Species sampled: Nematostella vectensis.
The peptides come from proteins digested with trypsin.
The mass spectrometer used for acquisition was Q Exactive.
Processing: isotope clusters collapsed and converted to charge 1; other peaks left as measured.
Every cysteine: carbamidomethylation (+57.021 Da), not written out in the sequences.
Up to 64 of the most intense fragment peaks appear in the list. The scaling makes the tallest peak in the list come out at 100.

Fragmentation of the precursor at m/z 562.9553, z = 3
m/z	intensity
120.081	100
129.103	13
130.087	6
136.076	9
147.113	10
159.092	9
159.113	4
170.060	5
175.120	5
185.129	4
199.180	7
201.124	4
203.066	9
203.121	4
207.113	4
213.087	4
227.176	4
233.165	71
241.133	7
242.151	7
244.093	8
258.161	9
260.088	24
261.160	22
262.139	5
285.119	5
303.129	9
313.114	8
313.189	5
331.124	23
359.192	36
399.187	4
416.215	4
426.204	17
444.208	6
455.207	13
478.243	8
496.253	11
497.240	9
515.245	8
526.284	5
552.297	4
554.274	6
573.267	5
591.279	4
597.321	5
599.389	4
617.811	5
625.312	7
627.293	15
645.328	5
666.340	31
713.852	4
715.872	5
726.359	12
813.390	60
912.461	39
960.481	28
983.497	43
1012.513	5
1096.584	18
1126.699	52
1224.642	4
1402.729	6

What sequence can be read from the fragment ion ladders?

The 3+ precursor ion, m/z 562.9553, has neutral mass 1685.844 Da.

From a start of water plus a proton (19.018), the y ions read from the C-terminal end:
y1 147.113: +128.095 = K
y2 262.139: +115.026 = D
y3 359.192: +97.053 = P
y4 496.253: +137.061 = H
y5 627.293: +131.040 = M
y6 726.359: +99.066 = V
y7 813.390: +87.031 = S
y8 912.461: +99.071 = V
y9 983.497: +71.036 = A
y10 1096.584: +113.087 = L/I
y(n) 1224.642: +128.058 = tentatively Q, or A + G, order unknown
MH+ minus the last y ion: 462.21 = a gap, not read here

b-ion ladder, read starting at the N-terminus, from a single proton (1.007):
b2 261.160: +260.153 = tentatively F + L/I, order unknown
b(n) 591.279: +330.119 = a gap, not read here

Between the cleavages of b 261.160 and y 1224.642, by the precursor mass: 202.06 = tentatively D + S, order unknown

Combined: <gap 260.153><gap 202.06><gap 128.058>LAVSVMHPDK. These steps give only the mass of each gap. Mass does not tell L from I, so L stands for either.

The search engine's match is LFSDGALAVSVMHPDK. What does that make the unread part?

260.153 Da is LF, whose residues add up to 260.152.
202.06 Da is SD, whose residues add up to 202.059.
128.058 Da is GA, whose residues add up to 128.059.
Whole peptide: calculated 1685.845 Da, measured 1685.844.

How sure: 99%
Identified fragments: 120.08 is immonium F | 129.10 is y1-H2O | 130.09 is y1-NH3 | 147.11 is y1 | 185.13 is internal AL | 203.07 is internal SD | 213.09 is internal PD | 233.17 is a2 | 242.15 is internal GAL | 244.09 is internal DGA | 260.09 is internal SDG | 261.16 is b2 | 262.14 is y2 | 313.19 is internal GALA | 331.12 is internal SDGA | 359.19 is y3 | 455.21 is internal SVMH | 478.24 is y4-H2O | 496.25 is y4 | 573.27 is b6-H2O | 591.28 is b6 | 627.29 is y5 | 713.85 is y14^2 | 726.36 is y6 | 813.39 is y7 | 912.46 is y8 | 983.50 is y9 | 1096.58 is y10 | 1224.64 is y12